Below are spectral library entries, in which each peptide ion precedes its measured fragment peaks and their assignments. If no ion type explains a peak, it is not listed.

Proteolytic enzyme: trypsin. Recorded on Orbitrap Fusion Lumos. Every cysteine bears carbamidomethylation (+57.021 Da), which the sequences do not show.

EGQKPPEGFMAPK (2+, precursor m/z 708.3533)
101.070 7 immonium Q
101.107 4 immonium K
129.102 53 y1-H2O
147.113 5 y1
169.060 4 b2-H2O
226.155 6 y2-H2O
244.165 24 y2
297.119 8 b3-H2O
315.130 8 b3
315.202 5 y3
350.150 3 internal FMA
412.196 5 b8^2
430.206 17 y8-NH3^2
465.176 12 internal EGFM
528.240 3 internal PPEGF
650.331 4 y6
659.279 8 internal PPEGFM
876.427 17 y8
973.478 100 y9
1172.529 6 b11
Reliability: firm, 99%

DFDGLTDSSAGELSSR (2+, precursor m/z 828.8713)
120.081 18 immonium F
143.117 3 internal GL-CO
171.112 3 internal GL
175.119 6 y1
215.138 3 internal LT
235.107 46 a2
245.092 2 b2-H2O
262.151 4 y2
263.102 23 b2
272.160 2 internal GLT
286.139 6 internal DGL
320.124 4 internal FDG
349.183 12 y3
360.119 2 b3-H2O
378.128 13 b3
417.141 3 b4-H2O
435.150 20 b4
445.241 2 y4-NH3
462.267 15 y4
520.239 8 a5
548.235 3 b5
591.309 3 y5
648.331 20 y6
719.365 19 y7
806.396 24 y8
875.418 3 y9-H2O
893.429 53 y9
990.451 4 y10-H2O
991.430 2 y10-NH3
1008.457 50 y10
1091.493 9 y11-H2O
1109.504 100 y11
1222.584 6 y12
1279.607 16 y13
1394.632 5 y14
Reliability: firm, 99%

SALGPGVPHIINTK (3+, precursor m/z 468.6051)
110.071 2 immonium H
127.086 5 internal GP-CO
129.102 6 y1-H2O
130.086 1 y1-NH3
131.081 33 a2
143.118 2 internal LG-CO
147.113 3 y1
155.081 16 internal GP
157.134 3 internal AL-CO
159.076 17 b2
171.113 2 internal LG
185.129 1 internal AL
207.124 1 internal PH-CO
212.102 11 internal GPG
235.119 12 internal PH
248.160 2 y2
254.149 8 b3-H2O
272.158 2 b3
311.170 9 b4-H2O
325.187 2 internal LGPG
329.181 2 b4
345.177 1 y3-NH3
348.202 5 internal PHI
362.204 5 y3
475.286 12 y4
488.260 1 internal PGVPH
575.331 4 internal PHIIN
588.370 11 y5
676.372 3 internal PHIINT
725.428 13 y6
804.467 3 y7-H2O
805.462 5 y7-NH3
822.481 100 y7
978.572 7 y9
1075.623 25 y10
1132.645 11 y11
Reliability: firm, 99%

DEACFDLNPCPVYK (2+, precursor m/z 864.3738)
120.081 11 immonium F
129.102 9 y1-H2O
130.086 6 y1-NH3
133.043 26 immonium C(cam)
136.076 10 immonium Y
147.112 12 y1
169.134 6 internal PV-CO
197.128 9 internal PV
204.080 4 internal AC-CO
217.081 29 a2
230.095 5 internal PC-CO
232.074 19 internal AC
245.076 73 b2
258.090 29 internal PC
280.112 15 internal CF-CO
292.166 5 y2-H2O
298.103 5 b3-H2O
308.107 8 internal CF
310.175 36 y2
316.114 34 b3
343.159 3 internal DLN
355.145 3 internal PCP
357.158 8 internal CPV
360.192 11 internal PVY
409.244 3 y3
423.133 30 internal CFD
454.212 23 internal PCPV
476.142 10 b4
490.233 5 internal FDLN
494.170 7 internal ACFD
506.296 98 y4
617.275 10 internal PCPVY
666.330 13 y5
763.380 100 y6
860.398 3 y7-NH3
877.423 30 y7
990.510 19 y8
1105.537 27 y9
1252.597 24 y10
1412.637 3 y11
Reliability: firm, 99%

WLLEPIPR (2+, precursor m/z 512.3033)
159.091 21 immonium W
175.119 2 y1
183.149 2 internal PI-CO
199.181 2 internal LL-CO
211.143 1 internal PI
227.176 1 internal LL
241.659 3 y4^2
255.148 35 y2-NH3
300.171 25 b2
340.186 1 internal LEP
368.232 5 y3-NH3
385.254 1 y3
413.254 4 b3
465.283 1 y4-NH3
482.308 75 y4
593.342 7 y5-H2O
611.350 26 y5
724.434 100 y6
837.518 30 y7
Reliability: firm, 99%